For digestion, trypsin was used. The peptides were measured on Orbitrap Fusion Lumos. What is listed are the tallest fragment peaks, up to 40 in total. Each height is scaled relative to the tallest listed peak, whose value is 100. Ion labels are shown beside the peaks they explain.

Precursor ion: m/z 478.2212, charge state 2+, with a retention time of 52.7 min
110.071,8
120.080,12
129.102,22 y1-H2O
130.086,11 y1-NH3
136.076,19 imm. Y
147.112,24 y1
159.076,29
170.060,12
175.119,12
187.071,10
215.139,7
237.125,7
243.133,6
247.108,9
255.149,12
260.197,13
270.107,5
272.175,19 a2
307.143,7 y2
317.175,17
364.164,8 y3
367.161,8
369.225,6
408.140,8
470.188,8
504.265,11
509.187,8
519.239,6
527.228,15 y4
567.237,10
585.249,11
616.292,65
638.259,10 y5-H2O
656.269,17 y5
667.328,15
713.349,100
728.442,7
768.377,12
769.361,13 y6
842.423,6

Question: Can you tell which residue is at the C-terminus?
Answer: K, lysine.

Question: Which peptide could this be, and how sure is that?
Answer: WIEYGC(+57.02)K, probability 99%

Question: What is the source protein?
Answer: CHK kinase-like domain-containing protein (g.38513, A0A1B6F250, Cuerna arida), residues 190 to 196 (not unique: other genes encoding it, 1).

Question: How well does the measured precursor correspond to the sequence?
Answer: A theoretical m/z of 478.2207 puts the error at +0.9 ppm.

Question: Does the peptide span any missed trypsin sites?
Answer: No missed cleavages.

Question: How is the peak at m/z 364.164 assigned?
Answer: The ion at m/z 364.164 is y3, corresponding to the last 3 residues (GCK), charge 1+.